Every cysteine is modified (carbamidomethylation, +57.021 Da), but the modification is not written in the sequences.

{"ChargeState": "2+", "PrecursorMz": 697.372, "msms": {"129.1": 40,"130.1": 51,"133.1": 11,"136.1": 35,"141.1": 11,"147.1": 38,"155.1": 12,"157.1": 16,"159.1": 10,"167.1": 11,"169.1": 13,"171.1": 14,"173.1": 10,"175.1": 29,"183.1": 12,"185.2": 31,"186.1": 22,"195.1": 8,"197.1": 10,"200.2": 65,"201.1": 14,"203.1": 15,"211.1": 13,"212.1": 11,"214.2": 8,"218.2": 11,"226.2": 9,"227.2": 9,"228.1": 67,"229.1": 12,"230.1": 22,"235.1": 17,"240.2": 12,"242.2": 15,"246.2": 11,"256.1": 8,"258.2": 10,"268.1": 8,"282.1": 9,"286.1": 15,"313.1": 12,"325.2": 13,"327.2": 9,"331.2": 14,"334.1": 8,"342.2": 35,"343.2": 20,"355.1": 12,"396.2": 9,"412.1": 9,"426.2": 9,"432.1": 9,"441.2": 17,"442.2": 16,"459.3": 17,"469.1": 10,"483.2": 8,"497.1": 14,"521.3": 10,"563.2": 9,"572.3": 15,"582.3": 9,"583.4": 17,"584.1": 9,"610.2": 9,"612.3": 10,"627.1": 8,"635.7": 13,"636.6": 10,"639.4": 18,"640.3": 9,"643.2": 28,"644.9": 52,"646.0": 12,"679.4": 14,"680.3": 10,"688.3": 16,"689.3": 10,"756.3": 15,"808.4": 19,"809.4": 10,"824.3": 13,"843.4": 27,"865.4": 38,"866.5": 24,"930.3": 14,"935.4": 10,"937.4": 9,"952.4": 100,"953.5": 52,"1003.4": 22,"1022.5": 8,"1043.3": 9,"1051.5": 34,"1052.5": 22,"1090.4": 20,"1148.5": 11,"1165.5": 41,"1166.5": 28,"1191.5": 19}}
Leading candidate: TTTSCSIAIQLAK
Match probability: 99%
Other possibilities: nothing close
PTMs: only the fixed ones
Chemical formula: C58H104N16O21S
Calculated mass: 1392.7283 Da
Intensity explained: 24%
Bond coverage: 11 of 12
From protein: ATPase ASNA1 homolog (GET3, Q4YVP3)
Precursor neutral mass: 1392.729 Da
Order not shown by the fragments: none
Marked peaks: [(129.1, "y1-H2O"), (147.1, "y1"), (175.1, "a2"), (200.2, "y2-H2O"), (203.1, "b2"), (218.2, "y2"), (286.1, "b3-H2O"), (313.1, "y3-H2O"), (331.2, "y3"), (441.2, "y4-H2O"), (459.3, "y4"), (572.3, "y5"), (643.2, "y6"), (688.3, "prec-H2O 2+"), (756.3, "y7"), (843.4, "y8"), (935.4, "b9"), (1003.4, "y9"), (1090.4, "y10"), (1191.5, "y11")]

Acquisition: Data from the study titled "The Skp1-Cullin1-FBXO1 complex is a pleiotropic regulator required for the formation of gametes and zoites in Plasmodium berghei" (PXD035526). The sample originates from Plasmodium berghei anka. Sample details: strain: ANKA; extract: anti-HA co-immunoprecipitation. Fragments were measured at unit resolution, so match them within 0.5 m/z.